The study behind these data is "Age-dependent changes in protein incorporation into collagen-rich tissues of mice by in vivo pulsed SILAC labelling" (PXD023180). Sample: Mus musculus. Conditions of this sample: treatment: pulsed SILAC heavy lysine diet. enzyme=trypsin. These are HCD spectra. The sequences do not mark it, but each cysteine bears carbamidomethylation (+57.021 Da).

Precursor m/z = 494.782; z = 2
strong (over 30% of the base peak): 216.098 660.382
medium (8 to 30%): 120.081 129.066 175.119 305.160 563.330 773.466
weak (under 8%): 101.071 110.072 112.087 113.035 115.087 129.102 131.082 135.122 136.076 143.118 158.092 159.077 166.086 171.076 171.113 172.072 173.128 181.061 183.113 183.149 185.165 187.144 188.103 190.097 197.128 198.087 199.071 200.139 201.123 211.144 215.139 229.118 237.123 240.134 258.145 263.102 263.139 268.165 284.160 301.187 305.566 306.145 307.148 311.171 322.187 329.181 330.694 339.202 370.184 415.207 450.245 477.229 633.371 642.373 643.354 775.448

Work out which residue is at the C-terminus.
Arginine (R).

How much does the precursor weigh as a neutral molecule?
987.549 Da, where the mass equals 2 times (m/z − 1.00728).

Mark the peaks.
175.119 = y1 | 322.187 = y2 | 450.245 = y3 | 563.330 = y4 | 660.382 = y5 | 330.694 = y5++ | 773.466 = y6 | 216.098 = b2 | 329.181 = b3 | 158.092 = y1-NH3 | 305.160 = y2-NH3 | 643.354 = y5-NH3 | 198.087 = b2-H2O | 199.071 = b2-NH3 | 311.171 = b3-H2O | 188.103 = a2 | 301.187 = a3 | 183.149 = int(IP-CO) | 211.144 = int(IP) | 339.202 = int(PLQ) | 101.071 = immonium Q | 112.087 = immonium R-NH3 | 120.081 = immonium F

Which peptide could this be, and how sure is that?
TNIPLQFR (prob. 99%)

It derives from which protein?
Neutrophilic granule protein (Ngp, O08692), residues 63 to 70.